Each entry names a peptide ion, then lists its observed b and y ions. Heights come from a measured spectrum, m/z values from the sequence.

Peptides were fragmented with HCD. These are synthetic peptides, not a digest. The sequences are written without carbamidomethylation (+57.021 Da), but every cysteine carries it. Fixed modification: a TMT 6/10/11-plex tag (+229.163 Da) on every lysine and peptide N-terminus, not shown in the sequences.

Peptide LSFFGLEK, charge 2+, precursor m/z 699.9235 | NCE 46
• 343.254 — 86 <b1>;
• 376.276 — 67 <y1>;
• 430.286 — 100 <b2>;
• 505.318 — 32 <y2>;
• 577.355 — 46 <b3>;
• 618.402 — 12 <y3>;
• 675.424 — 31 <y4>;
• 724.423 — 24 <b4>;
• 781.445 — 39 <b5>;
• 822.492 — 17 <y5>;
• 894.529 — 9 <b6>;
• 969.561 — 6 <y6>;
• 1023.571 — 5 <b7>;
• 1056.593 — 8 <y7>

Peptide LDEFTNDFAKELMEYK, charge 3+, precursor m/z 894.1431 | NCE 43
• 343.254 — 41 <b1>;
• 376.276 — 66 <y1>;
• 458.281 — 100 <b2>;
• 539.339 — 41 <y2>;
• 587.324 — 57 <b3>;
• 668.382 — 25 <y3>;
• 699.907 — 7 <y7^2>;
• 734.392 — 30 <b4>;
• 799.422 — 28 <y4>;
• 808.960 — 13 <y9^2>;
• 820.440 — 16 <b10^2>;
• 835.440 — 11 <b5>;
• 884.962 — 21 <b11^2>;
• 912.506 — 20 <y5>;
• 941.504 — 4 <b12^2>;
• 949.483 — 6 <b6>;
• 1041.549 — 13 <y6>;
• 1064.510 — 37 <b7>;
• 1071.545 — 6 <b14^2>;
• 1211.578 — 10 <b8>;
• 1282.615 — 11 <b9>

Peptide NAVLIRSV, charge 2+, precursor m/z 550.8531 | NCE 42
• 118.086 — 5 <y1>;
• 205.118 — 14 <y2>;
• 344.213 — 25 <b1>;
• 361.219 — 8 <y3>;
• 415.250 — 59 <b2>;
• 448.798 — 21 <b6^2>;
• 474.303 — 5 <y4>;
• 492.314 — 8 <b7^2>;
• 514.319 — 100 <b3>;
• 587.388 — 11 <y5>;
• 627.403 — 86 <b4>;
• 686.456 — 7 <y6>;
• 740.487 — 16 <b5>;
• 757.493 — 17 <y7>

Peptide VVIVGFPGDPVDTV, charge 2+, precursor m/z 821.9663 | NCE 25
• 219.134 — 8 <y2>;
• 329.239 — 2 <b1>;
• 334.161 — 4 <y3>;
• 428.307 — 4 <b2>;
• 530.282 — 35 <y5>;
• 541.391 — 11 <b3>;
• 640.460 — 19 <b4>;
• 645.309 — 2 <y6>;
• 697.481 — 18 <b5>;
• 799.383 — 49 <y8>;
• 844.549 — 100 <b6>;
• 946.452 — 1 <y9>;
• 998.624 — 4 <b8>;
• 1003.473 — 3 <y10>;
• 1102.542 — 1 <y11>;
• 1113.651 — 55 <b9>;
• 1309.772 — 12 <b11>;
• 1424.799 — 5 <b12>

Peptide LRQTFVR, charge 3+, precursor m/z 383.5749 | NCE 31
• 175.119 — 100 <y1>;
• 211.132 — 5 <y3^2>;
• 250.181 — 37 <b2^2>;
• 261.655 — 2 <y4^2>;
• 274.187 — 39 <y2>;
• 314.211 — 6 <b3^2>;
• 343.254 — 27 <b1>;
• 364.734 — 25 <b4^2>;
• 403.735 — 5 <y6^2>;
• 421.256 — 57 <y3>;
• 438.269 — 54 <b5^2>;
• 487.803 — 33 <b6^2>;
• 499.355 — 17 <b2>;
• 522.303 — 42 <y4>;
• 650.362 — 25 <y5>;
• 728.462 — 2 <b4>;
• 875.530 — 8 <b5>

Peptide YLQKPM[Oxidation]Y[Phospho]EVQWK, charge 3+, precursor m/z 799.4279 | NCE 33
• 376.276 — 42 <y1>;
• 393.234 — 33 <b1>;
• 496.321 — 100 <b4^2>;
• 506.318 — 22 <b2>;
• 544.847 — 3 <b5^2>;
• 562.355 — 40 <y2>;
• 618.365 — 7 <b6^2>;
• 634.376 — 24 <b3>;
• 690.414 — 30 <y3>;
• 703.325 — 7 <y8^2>;
• 739.880 — 4 <b7^2>;
• 789.482 — 17 <y4>;
• 804.401 — 18 <b8^2>;
• 853.935 — 8 <b9^2>;
• 881.954 — 6 <y9^2>;
• 917.964 — 7 <b10^2>;
• 991.634 — 9 <b4>;
• 1002.525 — 4 <y11^2>;
• 1011.004 — 2 <b11^2>;
• 1161.554 — 3 <y6>

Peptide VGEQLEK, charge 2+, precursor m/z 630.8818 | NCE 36
• 329.239 — 66 <b1>;
• 376.276 — 93 <y1>;
• 386.260 — 14 <b2>;
• 505.318 — 41 <y2>;
• 515.303 — 59 <b3>;
• 618.402 — 43 <y3>;
• 643.361 — 55 <b4>;
• 746.461 — 36 <y4>;
• 875.504 — 9 <y5>;
• 885.488 — 59 <b6>;
• 932.525 — 100 <y6>

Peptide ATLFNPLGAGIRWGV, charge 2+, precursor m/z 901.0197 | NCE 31
• 301.207 — 69 <b1>;
• 361.187 — 11 <y3>;
• 402.255 — 66 <b2>;
• 513.298 — 3 <y10^2>;
• 515.339 — 75 <b3>;
• 517.288 — 14 <y4>;
• 630.372 — 3 <y5>;
• 662.407 — 64 <b4>;
• 687.394 — 17 <y6>;
• 720.930 — 66 <b12^2>;
• 758.431 — 10 <y7>;
• 776.450 — 100 <b5>;
• 813.970 — 13 <b13^2>;
• 815.452 — 30 <y8>;
• 842.480 — 14 <b14^2>;
• 873.503 — 7 <b6>;
• 928.536 — 7 <y9>;
• 986.587 — 19 <b7>;
• 1025.589 — 69 <y10>;
• 1043.609 — 11 <b8>;
• 1114.646 — 12 <b9>;
• 1139.632 — 36 <y11>;
• 1171.667 — 7 <b10>;
• 1284.751 — 6 <b11>;
• 1286.700 — 30 <y12>;
• 1399.784 — 11 <y13>;
• 1500.832 — 18 <y14>;
• 1626.932 — 1 <b13>

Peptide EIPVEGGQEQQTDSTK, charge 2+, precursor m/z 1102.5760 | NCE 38
• 359.213 — 100 <b1>;
• 376.276 — 15 <y1>;
• 472.297 — 49 <b2>;
• 477.323 — 7 <y2>;
• 564.355 — 31 <y3>;
• 569.350 — 6 <b3>;
• 668.418 — 7 <b4>;
• 679.382 — 6 <y4>;
• 780.430 — 8 <y5>;
• 797.461 — 7 <b5>;
• 854.482 — 2 <b6>;
• 866.931 — 2 <y14^2>;
• 908.489 — 5 <y6>;
• 911.504 — 1 <b7>;
• 1036.547 — 4 <y7>;
• 1039.562 — 2 <b8>;
• 1165.590 — 2 <y8>;
• 1168.605 — 2 <b9>;
• 1296.663 — 1 <b10>;
• 1350.670 — 1 <y10>;
• 1407.691 — 3 <y11>;
• 1732.855 — 1 <y14>

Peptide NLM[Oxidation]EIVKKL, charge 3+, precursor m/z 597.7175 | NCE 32
• 344.213 — 55 <b1>;
• 423.812 — 32 <y3^2>;
• 457.297 — 34 <b2>;
• 473.347 — 34 <y4^2>;
• 489.360 — 34 <y2>;
• 529.889 — 100 <y5^2>;
• 594.410 — 41 <y6^2>;
• 604.333 — 9 <b3>;
• 651.896 — 27 <b7^2>;
• 667.928 — 32 <y7^2>;
• 724.470 — 34 <y8^2>;
• 733.375 — 27 <b4>;
• 846.459 — 9 <b5>;
• 846.618 — 14 <y3>;
• 945.686 — 11 <y4>

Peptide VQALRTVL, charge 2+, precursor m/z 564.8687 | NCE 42
• 132.102 — 9 <y1>;
• 231.170 — 18 <y2>;
• 329.239 — 49 <b1>;
• 332.218 — 2 <y3>;
• 399.263 — 54 <b5^2>;
• 449.787 — 19 <b6^2>;
• 457.297 — 58 <b2>;
• 488.319 — 10 <y4>;
• 499.321 — 14 <b7^2>;
• 528.334 — 100 <b3>;
• 601.403 — 6 <y5>;
• 641.418 — 40 <b4>;
• 672.440 — 11 <y6>;
• 800.499 — 25 <y7>

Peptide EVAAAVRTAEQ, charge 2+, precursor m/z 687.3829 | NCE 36
• 147.076 — 28 <y1>;
• 276.119 — 7 <y2>;
• 347.156 — 3 <y3>;
• 359.213 — 100 <b1>;
• 448.204 — 4 <y4>;
• 458.281 — 41 <b2>;
• 463.785 — 27 <b7^2>;
• 529.318 — 32 <b3>;
• 549.827 — 7 <b9^2>;
• 600.355 — 72 <b4>;
• 604.305 — 7 <y5>;
• 614.348 — 58 <b10^2>;
• 671.393 — 73 <b5>;
• 703.373 — 6 <y6>;
• 770.461 — 30 <b6>;
• 774.410 — 12 <y7>;
• 845.448 — 15 <y8>;
• 916.485 — 32 <y9>;
• 1015.553 — 33 <y10>